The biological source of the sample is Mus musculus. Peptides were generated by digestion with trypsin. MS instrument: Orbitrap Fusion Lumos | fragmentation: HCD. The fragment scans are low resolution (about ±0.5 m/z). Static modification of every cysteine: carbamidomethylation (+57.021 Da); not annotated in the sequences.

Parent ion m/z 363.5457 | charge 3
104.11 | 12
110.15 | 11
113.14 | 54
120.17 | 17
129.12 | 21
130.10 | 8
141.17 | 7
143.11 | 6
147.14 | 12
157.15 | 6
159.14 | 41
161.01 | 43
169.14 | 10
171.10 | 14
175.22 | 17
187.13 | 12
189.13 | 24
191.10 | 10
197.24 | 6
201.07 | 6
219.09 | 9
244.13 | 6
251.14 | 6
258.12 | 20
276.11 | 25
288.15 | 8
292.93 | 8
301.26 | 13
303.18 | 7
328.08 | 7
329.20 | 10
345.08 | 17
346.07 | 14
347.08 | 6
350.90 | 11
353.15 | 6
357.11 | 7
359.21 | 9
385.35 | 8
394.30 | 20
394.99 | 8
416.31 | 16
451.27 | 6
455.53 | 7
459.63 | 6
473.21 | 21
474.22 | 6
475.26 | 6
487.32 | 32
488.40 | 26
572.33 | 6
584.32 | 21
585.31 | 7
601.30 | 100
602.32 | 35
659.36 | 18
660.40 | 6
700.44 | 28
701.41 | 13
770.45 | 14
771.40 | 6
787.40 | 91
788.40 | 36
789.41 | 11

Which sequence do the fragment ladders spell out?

The precursor at m/z 363.5457, charge 3+, has a neutral mass of 1087.615 Da.

y-ion series, C-terminus onward, starting at 19.018 (water plus a proton):
y1 147.14: +128.12 = K/Q
y2 303.18: +156.04 = R
y3 416.31: +113.13 = L/I
y4 487.32: +71.01 = A
y5 601.30: +113.98 = N
y6 700.44: +99.14 = V
y7 787.40: +86.96 = S
Intact peptide (MH+) less the final y ion: 301.22 = possibly D + W (order not shown)

Putting the steps together: <301.22>SVNALR(K/Q). This is not a full sequence. L is written for L/I.

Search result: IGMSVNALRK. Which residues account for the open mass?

301.22 = IGM (calculated 301.146)
Peptide mass: 1087.617 Da (calculated).

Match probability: 99%
Peak labels: 104.11 (immonium M) | 129.12 (y1-H2O) | 143.11 (a2) | 147.14 (y1) | 171.10 (b2) | 244.13 (y4^2+) | 301.26 (y5^2+) | 303.18 (y2) | 350.90 (y6^2+) | 416.31 (y3) | 487.32 (y4) | 584.32 (b6-H2O or y5-NH3) | 601.30 (y5) | 700.44 (y6) | 701.41 (y6 isotope) | 770.45 (y7-NH3) | 771.40 (y7-NH3 isotope) | 787.40 (y7) | 788.40 (y7 isotope)